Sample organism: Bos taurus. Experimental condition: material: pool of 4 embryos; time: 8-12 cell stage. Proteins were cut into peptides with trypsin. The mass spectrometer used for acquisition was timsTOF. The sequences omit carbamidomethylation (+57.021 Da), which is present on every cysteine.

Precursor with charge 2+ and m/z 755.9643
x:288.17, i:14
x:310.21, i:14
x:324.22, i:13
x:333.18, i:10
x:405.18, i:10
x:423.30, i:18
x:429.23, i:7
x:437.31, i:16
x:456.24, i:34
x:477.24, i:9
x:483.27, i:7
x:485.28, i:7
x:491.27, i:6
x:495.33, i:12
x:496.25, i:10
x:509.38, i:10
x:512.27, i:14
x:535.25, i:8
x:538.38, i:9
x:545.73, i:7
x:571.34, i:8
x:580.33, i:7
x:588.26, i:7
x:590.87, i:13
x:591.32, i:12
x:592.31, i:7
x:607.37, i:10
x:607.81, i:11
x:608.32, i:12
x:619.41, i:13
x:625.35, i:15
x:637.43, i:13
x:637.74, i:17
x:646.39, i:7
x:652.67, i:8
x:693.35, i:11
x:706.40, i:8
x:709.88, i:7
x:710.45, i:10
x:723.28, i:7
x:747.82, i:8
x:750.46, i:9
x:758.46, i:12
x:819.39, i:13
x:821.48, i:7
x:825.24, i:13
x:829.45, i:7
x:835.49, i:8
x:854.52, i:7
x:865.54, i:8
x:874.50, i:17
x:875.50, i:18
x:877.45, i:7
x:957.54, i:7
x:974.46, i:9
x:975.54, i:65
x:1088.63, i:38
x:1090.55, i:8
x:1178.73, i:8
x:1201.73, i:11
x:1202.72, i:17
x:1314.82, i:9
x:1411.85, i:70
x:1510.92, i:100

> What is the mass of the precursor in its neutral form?
It is 1509.914 Da, since (m/z − 1.00728) × 2 gives that value.

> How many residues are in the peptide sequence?
Peptide length = 13 residues.

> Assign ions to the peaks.
y5	646.39
y7 +DL	874.50
y8 +T	975.54
y9 +L	1088.63
y10 +L	1201.73
y11 +L	1314.82
y12 +P	1411.85
b3 +VPL	310.21
b4 +L	423.30
b6 +LT	637.43
b8 +DL	865.54
b11 +SLL	1178.73
y8-H2O	957.54
b6-H2O	619.41
parent	1510.92
int. DLSL	429.23
int. PLLL	437.31
y7 isotope	875.50

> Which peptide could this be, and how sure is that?
  VPLLLTDLSLLWK | 99%

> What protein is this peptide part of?
Trafficking protein particle complex subunit 8 (TRAPPC8, A0A3Q1N5L8), residues 767 to 779.

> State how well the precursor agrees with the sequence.
Theoretical m/z = 755.9658, thus error = -2.0 ppm.